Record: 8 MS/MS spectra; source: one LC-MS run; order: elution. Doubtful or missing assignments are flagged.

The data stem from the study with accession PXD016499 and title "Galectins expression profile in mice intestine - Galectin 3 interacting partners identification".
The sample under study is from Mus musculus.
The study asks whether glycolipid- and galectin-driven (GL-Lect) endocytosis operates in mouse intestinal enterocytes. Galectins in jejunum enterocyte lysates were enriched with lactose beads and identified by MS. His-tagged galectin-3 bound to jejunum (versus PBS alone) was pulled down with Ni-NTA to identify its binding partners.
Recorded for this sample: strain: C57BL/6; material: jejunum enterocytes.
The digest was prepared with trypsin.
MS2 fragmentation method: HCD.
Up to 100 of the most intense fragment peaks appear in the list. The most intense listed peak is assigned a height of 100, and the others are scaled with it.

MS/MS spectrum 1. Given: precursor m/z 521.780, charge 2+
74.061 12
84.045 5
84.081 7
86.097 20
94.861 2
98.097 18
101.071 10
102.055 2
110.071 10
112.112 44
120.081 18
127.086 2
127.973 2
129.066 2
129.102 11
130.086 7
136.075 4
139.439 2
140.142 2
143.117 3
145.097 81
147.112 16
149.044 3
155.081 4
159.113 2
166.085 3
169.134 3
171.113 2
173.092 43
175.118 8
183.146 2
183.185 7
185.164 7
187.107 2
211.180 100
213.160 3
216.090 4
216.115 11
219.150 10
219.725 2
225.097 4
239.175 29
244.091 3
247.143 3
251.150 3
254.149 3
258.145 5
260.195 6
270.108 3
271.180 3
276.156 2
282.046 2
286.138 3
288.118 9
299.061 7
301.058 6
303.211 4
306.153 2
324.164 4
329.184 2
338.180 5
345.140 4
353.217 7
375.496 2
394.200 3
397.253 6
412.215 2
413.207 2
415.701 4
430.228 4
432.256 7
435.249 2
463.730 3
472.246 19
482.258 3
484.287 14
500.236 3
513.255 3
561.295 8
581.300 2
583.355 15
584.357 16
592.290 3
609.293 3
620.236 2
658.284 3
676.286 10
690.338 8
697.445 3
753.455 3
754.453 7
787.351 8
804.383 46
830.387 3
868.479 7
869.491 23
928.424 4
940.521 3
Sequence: no peptide assigned

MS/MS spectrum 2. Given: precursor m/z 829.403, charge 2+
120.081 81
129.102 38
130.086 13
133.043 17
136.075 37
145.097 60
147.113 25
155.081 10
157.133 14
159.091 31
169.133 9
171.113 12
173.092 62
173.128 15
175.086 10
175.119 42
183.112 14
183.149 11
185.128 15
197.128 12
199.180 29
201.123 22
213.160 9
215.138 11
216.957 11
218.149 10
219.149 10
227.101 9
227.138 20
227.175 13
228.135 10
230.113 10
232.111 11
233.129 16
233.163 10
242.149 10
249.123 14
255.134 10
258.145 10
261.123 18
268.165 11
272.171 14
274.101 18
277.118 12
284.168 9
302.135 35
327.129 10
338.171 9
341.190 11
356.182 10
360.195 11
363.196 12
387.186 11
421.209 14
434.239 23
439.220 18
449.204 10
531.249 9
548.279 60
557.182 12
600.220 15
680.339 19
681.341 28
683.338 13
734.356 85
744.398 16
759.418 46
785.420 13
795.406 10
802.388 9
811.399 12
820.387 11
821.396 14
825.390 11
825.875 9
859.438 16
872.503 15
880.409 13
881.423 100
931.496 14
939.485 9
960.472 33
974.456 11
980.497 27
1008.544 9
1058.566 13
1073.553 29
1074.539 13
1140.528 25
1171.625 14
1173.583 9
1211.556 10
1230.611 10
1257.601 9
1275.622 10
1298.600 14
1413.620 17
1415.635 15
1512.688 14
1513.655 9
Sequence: (+26)-QGDTGDWIGTFLGHK
How sure: 75%
Other possibilities: another sequence or form (25%)
Marked peaks:
120.081	imm(F)
759.418	y7
129.102	y1-H2O
159.091	imm(W)
147.113	y1
872.503	y8
600.220	b6
1058.566	y9
130.086	y1-NH3
341.190	y3
820.387	parent-H2O(2+)
155.081	b1
327.129	b3
1230.611	y11
1173.583	y10
284.168	y2

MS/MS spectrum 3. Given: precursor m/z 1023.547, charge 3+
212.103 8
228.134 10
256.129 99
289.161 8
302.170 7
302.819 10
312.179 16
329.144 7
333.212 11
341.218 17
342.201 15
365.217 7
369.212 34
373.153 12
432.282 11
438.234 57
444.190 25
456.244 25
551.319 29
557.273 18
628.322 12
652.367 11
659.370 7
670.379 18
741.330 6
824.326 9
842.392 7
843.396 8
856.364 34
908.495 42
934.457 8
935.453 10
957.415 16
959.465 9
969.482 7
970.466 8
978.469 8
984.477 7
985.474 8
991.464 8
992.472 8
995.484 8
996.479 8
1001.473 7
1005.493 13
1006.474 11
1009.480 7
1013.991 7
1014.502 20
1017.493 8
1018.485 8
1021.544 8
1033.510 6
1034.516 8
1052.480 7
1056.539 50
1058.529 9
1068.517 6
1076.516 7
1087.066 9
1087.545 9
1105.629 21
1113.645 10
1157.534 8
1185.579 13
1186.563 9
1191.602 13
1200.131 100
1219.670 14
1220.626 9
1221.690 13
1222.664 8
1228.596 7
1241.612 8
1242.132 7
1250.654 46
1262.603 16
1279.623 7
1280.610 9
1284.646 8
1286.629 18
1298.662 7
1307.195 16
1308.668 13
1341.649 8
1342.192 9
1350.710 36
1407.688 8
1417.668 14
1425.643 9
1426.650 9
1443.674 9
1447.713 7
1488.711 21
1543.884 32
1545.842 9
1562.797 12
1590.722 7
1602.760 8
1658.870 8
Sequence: (+26)-TGAISLTPEGSQELDPVKNPSYNLVVSVK
How sure: 35%
Other possibilities: another sequence or form (65%)
Marked peaks:
1200.131	y22(2+)
256.129	b3
438.234	b5-H2O
1250.654	y23(2+)
1350.710	y25(2+)
369.212	b4
1543.884	y14
551.319	b6-H2O
456.244	b5
1105.629	y10
670.379	b7
341.218	a4
1307.195	y24(2+)
1219.670	y11
1191.602	y22-NH3(2+)
432.282	y4
333.212	y3
652.367	b7-H2O
228.134	a3
1342.192	y25-NH3(2+)
1087.066	y20(2+)
1280.610	b13-NH3
212.103	internal-NP
1242.132	y23-NH3(2+)
302.170	internal-SLT
1279.623	b13-H2O
1298.662	y24-NH3(2+)

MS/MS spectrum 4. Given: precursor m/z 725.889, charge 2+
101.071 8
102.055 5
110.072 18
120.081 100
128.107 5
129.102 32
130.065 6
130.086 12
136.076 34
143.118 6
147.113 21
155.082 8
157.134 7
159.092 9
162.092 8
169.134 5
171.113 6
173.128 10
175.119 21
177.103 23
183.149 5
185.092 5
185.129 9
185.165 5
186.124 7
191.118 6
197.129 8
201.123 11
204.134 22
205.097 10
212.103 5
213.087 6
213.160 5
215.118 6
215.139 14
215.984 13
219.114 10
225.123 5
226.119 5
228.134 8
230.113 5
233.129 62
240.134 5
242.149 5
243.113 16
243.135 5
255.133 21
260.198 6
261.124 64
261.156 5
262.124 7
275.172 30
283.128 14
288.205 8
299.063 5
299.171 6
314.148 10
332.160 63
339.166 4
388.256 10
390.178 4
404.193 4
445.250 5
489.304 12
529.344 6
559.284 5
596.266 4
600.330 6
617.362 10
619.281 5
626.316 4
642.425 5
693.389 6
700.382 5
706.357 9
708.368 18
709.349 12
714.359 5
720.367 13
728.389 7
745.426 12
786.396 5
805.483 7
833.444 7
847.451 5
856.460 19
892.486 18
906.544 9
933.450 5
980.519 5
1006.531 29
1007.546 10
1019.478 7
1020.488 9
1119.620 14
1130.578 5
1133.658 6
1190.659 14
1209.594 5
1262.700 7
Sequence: (ac)-AFALNFQQTIAGK
How sure: 80%
Other possibilities: another sequence or form (20%)
Marked peaks:
120.081	imm(F)
261.124	b2
332.160	b3
233.129	a2
129.102	y1-H2O
275.172	y3
1006.531	y9
204.134	y2
147.113	y1
892.486	y8
243.113	b2-H2O
1190.659	y11
1119.620	y10
215.139	internal-TI
130.086	y1-NH3
489.304	y5
745.426	y7
314.148	b3-H2O
617.362	y6
219.114	internal-FA
388.256	y4
706.357	b6
185.129	internal-AL
197.129	internal-TI-H2O
228.134	internal-LN
101.071	imm(Q)
728.389	y7-NH3
186.124	y2-H2O
157.134	internal-AL-CO
191.118	internal-FA-CO
600.330	y6-NH3
299.171	internal-ALN
559.284	b5
212.103	internal-QT-H2O
242.149	internal-IAG
230.113	internal-QT
445.250	b4
404.193	internal-FQQ
390.178	internal-NFQ

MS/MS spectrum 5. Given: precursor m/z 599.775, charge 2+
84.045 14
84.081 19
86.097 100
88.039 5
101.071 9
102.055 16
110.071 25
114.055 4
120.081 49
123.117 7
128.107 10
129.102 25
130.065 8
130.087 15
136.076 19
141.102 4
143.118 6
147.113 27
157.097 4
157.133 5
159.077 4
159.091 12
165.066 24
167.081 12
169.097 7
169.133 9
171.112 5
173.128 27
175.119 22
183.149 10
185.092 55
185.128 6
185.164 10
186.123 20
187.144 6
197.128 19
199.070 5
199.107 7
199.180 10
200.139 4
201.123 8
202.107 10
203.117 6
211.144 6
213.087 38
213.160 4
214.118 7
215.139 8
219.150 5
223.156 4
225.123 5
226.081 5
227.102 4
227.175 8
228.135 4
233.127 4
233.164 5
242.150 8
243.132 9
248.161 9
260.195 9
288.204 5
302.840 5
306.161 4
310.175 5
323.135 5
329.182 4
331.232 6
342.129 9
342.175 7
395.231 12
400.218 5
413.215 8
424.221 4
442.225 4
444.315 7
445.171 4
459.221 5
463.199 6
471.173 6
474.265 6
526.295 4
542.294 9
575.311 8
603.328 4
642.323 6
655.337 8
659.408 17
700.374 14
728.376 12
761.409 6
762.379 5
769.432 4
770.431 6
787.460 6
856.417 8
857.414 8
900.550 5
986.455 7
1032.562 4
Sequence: (+26)-DAEEWFFTK
How sure: 80%
Other possibilities: another sequence or form (20%)
Marked peaks:
185.092	a2
120.081	imm(F)
213.087	b2
147.113	y1
129.102	y1-H2O
84.081	imm(K-NH3)
102.055	imm(E)
130.087	y1-NH3
84.045	imm(E-H2O)
159.091	imm(W)
395.231	y3
728.376	y5
248.161	y2
342.129	b3
542.294	y4
857.414	y6
986.455	y7
471.173	b4
463.199	internal-EWF
88.039	imm(D)
114.055	a1
445.171	internal-EEW

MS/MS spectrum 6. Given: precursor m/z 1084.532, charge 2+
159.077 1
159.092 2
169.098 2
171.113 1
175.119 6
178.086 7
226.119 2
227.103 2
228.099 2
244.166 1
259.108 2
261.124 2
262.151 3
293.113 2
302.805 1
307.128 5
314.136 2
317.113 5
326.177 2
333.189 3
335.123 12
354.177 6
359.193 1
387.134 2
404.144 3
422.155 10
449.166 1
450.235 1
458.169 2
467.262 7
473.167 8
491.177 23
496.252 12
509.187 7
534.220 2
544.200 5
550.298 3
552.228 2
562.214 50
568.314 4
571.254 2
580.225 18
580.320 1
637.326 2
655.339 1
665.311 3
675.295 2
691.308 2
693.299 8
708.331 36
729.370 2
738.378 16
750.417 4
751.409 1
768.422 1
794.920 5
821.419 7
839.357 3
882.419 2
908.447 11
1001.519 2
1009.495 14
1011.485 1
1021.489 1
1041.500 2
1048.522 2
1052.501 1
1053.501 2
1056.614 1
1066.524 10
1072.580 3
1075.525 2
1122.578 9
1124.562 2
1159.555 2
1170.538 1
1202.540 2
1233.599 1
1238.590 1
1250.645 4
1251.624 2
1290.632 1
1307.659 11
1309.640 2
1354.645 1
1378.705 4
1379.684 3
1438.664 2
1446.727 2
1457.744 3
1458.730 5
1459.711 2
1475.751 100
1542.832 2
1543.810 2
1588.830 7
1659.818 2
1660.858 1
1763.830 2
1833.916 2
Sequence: (ac)-YESSALPAGQLTSLPDYASR
How sure: 85%
Other possibilities: another sequence or form (15%)
Calculated mass: 2167.0433 Da
Order not fixed by the main ion series: Y1-E2, P15-D16
Marked peaks:
1475.751	y14
562.214	b5-H2O
708.331	y6
491.177	b4-H2O
580.225	b5
738.378	y14(2+)
1009.495	y9
335.123	b2
496.252	y4
1307.659	y12
908.447	y8
422.155	b3
1122.578	y10
1588.830	y15
509.187	b4
467.262	internal-PAGQL
178.086	a1
821.419	y7
354.177	internal-PAGQ
175.119	y1
307.128	a2
1458.730	y14-NH3
317.113	b2-H2O
794.920	y15(2+)
1378.705	y13
1250.645	y11
1457.744	y14-H2O
333.189	y3
404.144	b3-H2O
262.151	y2
675.295	b6-H2O
552.228	a5
1075.525	parent-H2O(2+)
169.098	internal-PA
226.119	internal-PAG
534.220	internal-PDYAS
691.308	y6-NH3
1159.555	b11
729.370	y14-H2O(2+)
159.077	internal-SA
359.193	internal-SSAL
1233.599	y11-NH3
1290.632	y12-NH3

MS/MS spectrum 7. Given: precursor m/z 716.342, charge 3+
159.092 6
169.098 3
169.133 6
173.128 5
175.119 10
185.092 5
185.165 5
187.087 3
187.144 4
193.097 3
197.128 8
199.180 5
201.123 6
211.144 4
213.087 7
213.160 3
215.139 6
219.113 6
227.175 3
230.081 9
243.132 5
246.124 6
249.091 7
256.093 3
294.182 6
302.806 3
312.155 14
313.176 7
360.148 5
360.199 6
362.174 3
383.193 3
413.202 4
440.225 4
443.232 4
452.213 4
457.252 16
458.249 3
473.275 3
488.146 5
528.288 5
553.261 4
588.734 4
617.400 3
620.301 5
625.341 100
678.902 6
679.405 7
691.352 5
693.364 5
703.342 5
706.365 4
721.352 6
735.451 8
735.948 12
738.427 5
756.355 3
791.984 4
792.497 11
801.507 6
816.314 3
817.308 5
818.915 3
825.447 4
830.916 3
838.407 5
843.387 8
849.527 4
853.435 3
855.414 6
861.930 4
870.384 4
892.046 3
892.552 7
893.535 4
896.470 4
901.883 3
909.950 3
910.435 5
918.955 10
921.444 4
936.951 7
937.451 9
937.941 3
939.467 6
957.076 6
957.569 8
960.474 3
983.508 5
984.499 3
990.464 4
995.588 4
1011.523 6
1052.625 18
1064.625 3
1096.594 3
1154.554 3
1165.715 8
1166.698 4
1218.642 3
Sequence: SWPDSGSFWLKMTPFGFR isolated at M+1
How sure: 60%
Other possibilities: another sequence or form (40%)
Marked peaks:
175.119	y1
937.451	y16(2+) 13C
936.951	y16(2+)
855.414	y7
246.124	a2
159.092	imm(W)
983.508	y8
706.365	y6-H2O
1096.594	y9
830.916	y14(2+)

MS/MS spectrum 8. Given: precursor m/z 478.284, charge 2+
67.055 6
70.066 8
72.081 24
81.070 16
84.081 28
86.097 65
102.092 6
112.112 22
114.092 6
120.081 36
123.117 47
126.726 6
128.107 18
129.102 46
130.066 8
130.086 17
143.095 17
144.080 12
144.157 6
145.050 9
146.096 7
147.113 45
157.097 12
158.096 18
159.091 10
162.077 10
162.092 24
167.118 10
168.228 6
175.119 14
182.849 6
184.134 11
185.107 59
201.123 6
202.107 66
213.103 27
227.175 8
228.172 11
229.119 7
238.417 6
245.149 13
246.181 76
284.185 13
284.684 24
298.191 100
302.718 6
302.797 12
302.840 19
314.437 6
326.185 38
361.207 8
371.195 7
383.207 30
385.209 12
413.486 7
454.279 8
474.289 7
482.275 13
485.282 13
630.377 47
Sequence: (+26)-LWGVIDVK
How sure: 90%
Other possibilities: none found
Calculated mass: 954.5539 Da
Order not fixed by the main ion series: L1-W2
Marked peaks:
298.191	a2
246.181	y2
86.097	imm(L/I)
630.377	y6
129.102	y1-H2O
147.113	y1
326.185	b2
383.207	b3
84.081	imm(K-NH3)
72.081	imm(V)
112.112	a1
130.086	y1-NH3
482.275	b4
385.209	internal-GVID
157.097	internal-GV
228.172	y2-H2O
159.091	imm(W)
361.207	y3
454.279	a4
474.289	y4
229.119	internal-ID
201.123	internal-ID-CO